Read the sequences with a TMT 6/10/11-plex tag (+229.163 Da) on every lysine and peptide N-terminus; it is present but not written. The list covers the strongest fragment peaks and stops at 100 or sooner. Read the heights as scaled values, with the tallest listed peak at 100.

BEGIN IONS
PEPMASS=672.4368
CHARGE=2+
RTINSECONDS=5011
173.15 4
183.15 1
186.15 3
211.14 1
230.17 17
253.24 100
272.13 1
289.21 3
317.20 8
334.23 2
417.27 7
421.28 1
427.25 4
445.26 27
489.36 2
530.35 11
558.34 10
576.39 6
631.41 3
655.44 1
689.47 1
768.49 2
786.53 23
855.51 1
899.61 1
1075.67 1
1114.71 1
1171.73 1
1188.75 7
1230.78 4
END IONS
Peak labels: 445.26 b2 | 786.53 y5 | 230.17 intact tag | 530.35 a3 | 558.34 b3 | 317.20 b1 | 417.27 a2 | 576.39 y3 | 427.25 b2-H2O | 289.21 a1 | 489.36 y2 | 768.49 b5 | 689.47 y4 | 899.61 y6 | 855.51 b6 | 183.15 internal-IP-CO | 211.14 internal-IP
Candidates, best first:
#1 SQIPLSKI [99%]
Modifications: only the fixed ones
Theoretical neutral mass: 1342.8590 Da
Intensity explained: 49%
Cleavages seen: 6 of 7
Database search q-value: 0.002
Species: Homo sapiens
Peptide ends: one end was not made by the enzyme
Residues the ladder does not order: K7-I8

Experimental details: This one is from Homo sapiens. Experimental condition: material: colon tissue (tumor and matched normal adjacent tissue); clinical group: colorectal cancer patient; extract: MHC class I immunoprecipitation (W6/32); tmt channels: normal adjacent tissue (126) and tumor (127N). The digesting enzyme was trypsin. The mass spectrometer used for acquisition was Orbitrap Exploris 480.